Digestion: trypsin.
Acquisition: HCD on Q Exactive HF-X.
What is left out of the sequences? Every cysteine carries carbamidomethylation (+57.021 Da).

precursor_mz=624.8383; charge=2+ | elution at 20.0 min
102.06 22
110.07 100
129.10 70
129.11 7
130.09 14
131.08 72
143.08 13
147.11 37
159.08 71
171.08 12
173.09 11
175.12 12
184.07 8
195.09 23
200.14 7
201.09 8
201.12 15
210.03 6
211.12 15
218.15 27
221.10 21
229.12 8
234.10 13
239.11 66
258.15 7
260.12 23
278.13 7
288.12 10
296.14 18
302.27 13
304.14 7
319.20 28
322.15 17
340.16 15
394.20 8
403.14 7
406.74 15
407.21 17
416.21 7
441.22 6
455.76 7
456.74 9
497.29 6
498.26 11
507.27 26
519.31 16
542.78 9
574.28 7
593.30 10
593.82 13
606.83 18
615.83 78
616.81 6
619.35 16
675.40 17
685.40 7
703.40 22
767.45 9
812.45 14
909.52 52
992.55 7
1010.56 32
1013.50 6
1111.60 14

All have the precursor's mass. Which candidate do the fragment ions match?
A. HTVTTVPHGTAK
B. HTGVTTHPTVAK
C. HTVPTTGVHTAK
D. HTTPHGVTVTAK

Answer: D

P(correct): 99%
Annotated peaks: y1 147.11, y2 218.15, y3 319.20, y5 519.31, y7 675.40, y8 812.45, y8++ 406.74, y9 909.52, y10 1010.56, y11 1111.60, b2 239.11, b3 340.16, b5 574.28, b8++ 416.21, y1-H2O 129.10, y1-NH3 130.09, y2-H2O 200.14, y2-NH3 201.12, y10-H2O 992.55, b2-H2O 221.10, b3-H2O 322.15, b8-H2O++ 407.21, b9-H2O++ 456.74, b10-H2O++ 507.27, b11-H2O++ 542.78, a2 211.12, prec-H2O++ 615.83, int(TA) 173.09, int(HG) 195.09, imm. H 110.07